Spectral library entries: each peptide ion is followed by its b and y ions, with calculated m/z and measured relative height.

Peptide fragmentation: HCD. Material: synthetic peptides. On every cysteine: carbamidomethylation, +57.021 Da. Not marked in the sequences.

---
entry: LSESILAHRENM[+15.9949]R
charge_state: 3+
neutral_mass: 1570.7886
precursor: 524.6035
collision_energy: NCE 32
mz_array: [175.119,201.123,330.166,417.198,429.704,465.222,521.764,578.306,621.822,686.344,721.341,729.860]
intensity_array: [3,14,1,2,3,8,16,10,37,57,13,100]
ion: ["y1","b2","b3","b4","y6(2+)","y7(2+)","y8(2+)","y9(2+)","y10(2+)","y11(2+)","y5","y12(2+)"]

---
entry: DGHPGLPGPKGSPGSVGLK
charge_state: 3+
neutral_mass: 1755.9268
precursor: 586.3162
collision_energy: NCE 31
mz_array: [147.113,260.197,310.115,317.218,329.200,416.287,464.189,513.801,542.311,550.778,577.273,590.838,647.380,657.393,671.331,675.891,724.417,731.347,744.425,749.376,801.446,929.541,1026.594,1083.616,1180.668]
intensity_array: [10,3,45,7,1,2,1,4,2,2,9,35,3,8,3,7,100,7,2,3,9,2,2,2,4]
ion: ["y1","y2","b3","y3","y7(2+)","y4","b5","y11(2+)","y12(2+)","b12(2+)","b6","y13(2+)","y14(2+)","y7","b15(2+)","y15(2+)","y16(2+)","b8","y8","b17(2+)","y9","y10","y11","y12","y13"]

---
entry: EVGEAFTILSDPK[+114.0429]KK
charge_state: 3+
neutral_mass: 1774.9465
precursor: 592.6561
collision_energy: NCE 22
mz_array: [229.118,307.703,408.732,465.274,521.816,572.340,614.398,645.874,681.393,745.914,774.425,816.457,823.959,929.541]
intensity_array: [8,3,2,6,6,29,4,60,100,8,92,3,2,2]
ion: ["b2","y4(2+)","y6(2+)","y7(2+)","y8(2+)","y9(2+)","y4","y10(2+)","y11(2+)","y12(2+)","y13(2+)","y6","y14(2+)","y7"]